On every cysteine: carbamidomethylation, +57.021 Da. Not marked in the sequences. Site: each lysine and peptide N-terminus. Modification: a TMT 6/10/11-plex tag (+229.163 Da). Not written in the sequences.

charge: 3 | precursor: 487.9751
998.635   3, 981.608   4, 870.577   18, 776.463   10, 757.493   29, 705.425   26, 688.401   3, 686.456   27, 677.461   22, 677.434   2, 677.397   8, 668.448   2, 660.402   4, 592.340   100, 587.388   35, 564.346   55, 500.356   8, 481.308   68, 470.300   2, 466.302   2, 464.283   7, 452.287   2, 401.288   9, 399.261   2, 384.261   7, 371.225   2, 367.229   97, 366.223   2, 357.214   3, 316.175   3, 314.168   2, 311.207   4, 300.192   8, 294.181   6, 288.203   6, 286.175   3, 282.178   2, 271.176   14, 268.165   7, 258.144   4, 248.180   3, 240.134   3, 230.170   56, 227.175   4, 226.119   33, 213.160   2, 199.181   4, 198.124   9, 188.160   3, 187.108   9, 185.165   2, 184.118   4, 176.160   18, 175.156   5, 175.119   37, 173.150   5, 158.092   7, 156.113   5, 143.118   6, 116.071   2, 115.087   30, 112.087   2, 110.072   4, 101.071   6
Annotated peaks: imm. Q 101.071 | imm. H 110.072 | imm. R-NH3 112.087 | y_1-NH3+ 158.092 | y_1+ 175.119 | b_1++ 184.118 | int VI-CO 185.165 | int VS 187.108 | int PQ-CO 198.124 | int IL-CO 199.181 | int VI 213.160 | int PQ 226.119 | int IL 227.175 | tag ion 230.170 | int AVS-H2O 240.134 | int AVS 258.144 | int VSV-H2O 268.165 | y_2-NH3+ 271.176 | int VSV 286.175 | y_2+ 288.203 | int SVI 300.192 | int AVSV 357.214 | b_1+ 367.229 | y_3-NH3+ 384.261 | int VSVI 399.261 | y_3+ 401.288 | b_2+ 464.283 | y_4+ 500.356 | a_3+ 564.346 | y_5+ 587.388 | b_3+ 592.340 | y_6-H2O+ 668.448 | a_4+ 677.434 | y_6+ 686.456 | b_4-NH3+ 688.401 | b_4+ 705.425 | y_7+ 757.493 | b_5+ 776.463 | y_8+ 870.577 | y_9-NH3+ 981.608 | y_9+ 998.635
Suggested sequence: HPQLAVSVILR (0.99)
Modifications: only the fixed ones
Formula: C64[13C]4H117N18[15N]O16
Error: +0.3 ppm
Intensity explained: 76%
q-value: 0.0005
From protein: Alpha-fetoprotein (AFP, P02771)
Location: 362-372
Neutral mass: 1460.903 Da

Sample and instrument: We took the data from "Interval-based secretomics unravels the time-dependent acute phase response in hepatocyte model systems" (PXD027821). The sample was taken from Homo sapiens. Conditions of this sample: material: secretome (cell culture supernatant). Protein digestion was performed with trypsin. The measurements were made on Q Exactive.